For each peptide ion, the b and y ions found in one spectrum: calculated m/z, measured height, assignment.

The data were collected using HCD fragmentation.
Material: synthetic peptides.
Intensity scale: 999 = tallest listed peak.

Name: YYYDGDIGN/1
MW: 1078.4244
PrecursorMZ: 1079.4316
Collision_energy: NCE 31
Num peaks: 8
133.061 73 y1
190.082 220 y2
303.166 118 y3
327.134 999 b2
490.197 73 b3
605.224 103 b4
662.246 59 b5
777.273 264 b6

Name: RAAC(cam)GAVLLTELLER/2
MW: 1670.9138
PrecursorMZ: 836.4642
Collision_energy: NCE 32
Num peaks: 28
175.119 999 y1
304.162 55 y2
400.216 250 b8^2
456.758 139 b9^2
459.213 55 b4
507.282 139 b10^2
516.235 28 b5
530.330 611 y4
571.803 111 b11^2
587.272 55 b6
628.345 111 b12^2
686.340 194 b7
760.420 139 y6
799.424 278 b8
873.504 111 y7
912.508 250 b9
986.588 166 y8
1013.556 111 b10
1085.656 83 y9
1142.599 611 b11
1156.694 55 y10
1213.715 111 y11
1255.683 250 b12
1368.767 139 b13
1373.746 28 y12
1444.783 83 y13
1497.809 389 b14
1515.820 194 y14

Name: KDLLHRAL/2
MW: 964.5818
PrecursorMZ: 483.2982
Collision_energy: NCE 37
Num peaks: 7
132.102 403 y1
244.129 192 b2
359.240 231 y3
496.299 903 y4
609.383 615 y5
722.467 730 y6
837.494 999 y7

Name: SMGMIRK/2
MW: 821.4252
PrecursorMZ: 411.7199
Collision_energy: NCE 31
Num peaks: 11
147.113 60 y1
219.080 80 b2
276.101 60 b3
302.684 70 y5^2
303.214 20 y2
368.204 90 y6^2
416.298 80 y3
547.338 280 y4
604.360 999 y5
676.327 10 b6
735.400 40 y6

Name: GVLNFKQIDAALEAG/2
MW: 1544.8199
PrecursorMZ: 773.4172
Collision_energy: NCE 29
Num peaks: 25
147.076 140 y2
157.097 130 b2
270.181 160 b3
276.119 220 y3
384.224 110 b4
389.203 110 y4
450.769 20 b8^2
460.240 30 y5
508.275 300 y10^2
531.293 190 b5
543.801 999 b10^2
579.319 989 b11^2
635.861 210 b12^2
659.388 60 b6
700.383 120 b13^2
735.901 20 b14^2
787.446 120 b7
900.530 180 b8
1015.542 190 y10
1086.594 240 b10
1157.631 989 b11
1162.610 20 y11
1270.715 220 b12
1276.653 30 y12
1399.758 20 b13

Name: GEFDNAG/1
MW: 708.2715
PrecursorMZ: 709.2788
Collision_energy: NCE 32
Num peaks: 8
147.076 80 y2
187.071 999 b2
261.119 290 y3
334.140 360 b3
376.146 110 y4
449.167 539 b4
563.210 100 b5
634.247 390 b6

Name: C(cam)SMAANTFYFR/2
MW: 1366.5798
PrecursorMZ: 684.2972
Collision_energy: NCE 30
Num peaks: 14
175.119 170 y1
248.070 549 b2
322.187 120 y2
379.110 589 b3
450.148 170 b4
485.251 130 y3
521.185 30 b5
632.319 200 y4
733.367 210 y5
847.410 659 y6
918.447 999 y7
989.484 959 y8
1120.524 599 y9
1207.556 170 y10

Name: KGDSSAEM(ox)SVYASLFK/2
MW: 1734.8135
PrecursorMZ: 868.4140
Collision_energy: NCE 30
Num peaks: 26
147.113 639 y1
294.181 999 y2
301.151 290 b3
407.265 190 y3
475.215 110 b5
494.297 390 y4
546.252 220 b6
565.334 370 y5
586.250 230 b11^2
621.769 210 b12^2
665.285 90 b13^2
675.294 240 b7
728.398 440 y6
804.367 70 y15^2
909.362 80 b9
914.498 250 y8
1008.430 500 b10
1061.534 220 y9
1171.494 180 b11
1190.576 250 y10
1242.531 90 b12
1261.613 180 y11
1329.563 260 b13
1348.645 80 y12
1442.647 320 b14
1589.715 80 b15

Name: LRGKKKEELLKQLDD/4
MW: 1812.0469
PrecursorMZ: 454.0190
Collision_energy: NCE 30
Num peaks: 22
134.045 959 y1
249.072 370 y2
280.852 30 b7^3
323.866 70 b8^3
356.253 130 b6^2
361.561 320 b9^3
399.256 190 b10^3
441.954 70 b11^3
453.589 140 y11^3
455.309 80 b4
484.640 440 b12^3
485.296 430 b8^2
522.335 529 b13^3
541.838 999 b9^2
560.677 989 b14^3
567.328 50 y14^3
583.404 90 b5
598.380 979 b10^2
618.309 290 y5
662.427 490 b11^2
726.456 170 b12^2
731.393 80 y6

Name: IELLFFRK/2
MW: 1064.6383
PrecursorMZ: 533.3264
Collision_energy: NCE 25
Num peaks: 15
147.113 70 y1
243.134 889 b2
303.214 20 y2
356.218 500 b3
412.263 689 y6^2
450.282 190 y3
460.274 20 b7^2
469.302 60 b4
476.784 330 y7^2
597.351 659 y4
616.370 20 b5
710.435 579 y5
823.519 999 y6
919.540 90 b7
952.561 250 y7

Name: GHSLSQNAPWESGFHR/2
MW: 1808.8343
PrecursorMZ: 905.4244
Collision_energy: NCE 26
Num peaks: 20
175.119 130 y1
195.088 310 b2
282.120 240 b3
312.178 50 y2
395.204 140 b4
482.236 70 b5
516.268 50 y4
603.300 250 y5
610.294 140 b6
724.337 210 b7
732.342 60 y6
795.374 629 b8
808.384 340 y14^2
918.422 50 y7
1015.474 999 y8
1086.512 300 y9
1200.554 210 y10
1207.549 60 b11
1328.613 80 y11
1615.761 80 y14

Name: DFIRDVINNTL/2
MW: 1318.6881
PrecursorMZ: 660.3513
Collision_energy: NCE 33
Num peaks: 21
132.102 100 y1
233.150 330 y2
263.103 150 b2
324.161 20 b5^2
347.193 30 y3
373.695 60 b6^2
376.187 30 b3
430.237 30 b7^2
461.235 30 y4
487.259 40 b8^2
532.288 100 b4
544.280 100 b9^2
594.804 150 b10^2
647.315 260 b5
746.383 719 b6
859.467 999 b7
944.516 60 y8
973.510 879 b8
1057.600 40 y9
1087.553 549 b9
1188.601 70 b10

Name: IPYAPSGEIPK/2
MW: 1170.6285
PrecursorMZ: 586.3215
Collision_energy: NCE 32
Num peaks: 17
147.113 50 y1
211.144 230 b2
244.166 549 y2
357.250 100 y3
364.203 150 y7^2
374.207 90 b3
399.721 30 y8^2
445.245 160 b4
529.779 959 y10^2
543.314 30 y5
630.346 50 y6
727.398 999 y7
798.436 619 y8
815.393 280 b8
928.477 70 b9
961.499 559 y9
1058.552 150 y10

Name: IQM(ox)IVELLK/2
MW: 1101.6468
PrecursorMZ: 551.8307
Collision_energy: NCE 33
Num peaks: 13
147.113 689 y1
242.150 769 b2
260.197 470 y2
373.281 380 y3
389.185 360 b3
495.289 140 y8^2
502.324 529 y4
601.392 619 y5
714.476 699 y6
730.380 150 b6
843.464 110 b7
861.511 999 y7
989.570 150 y8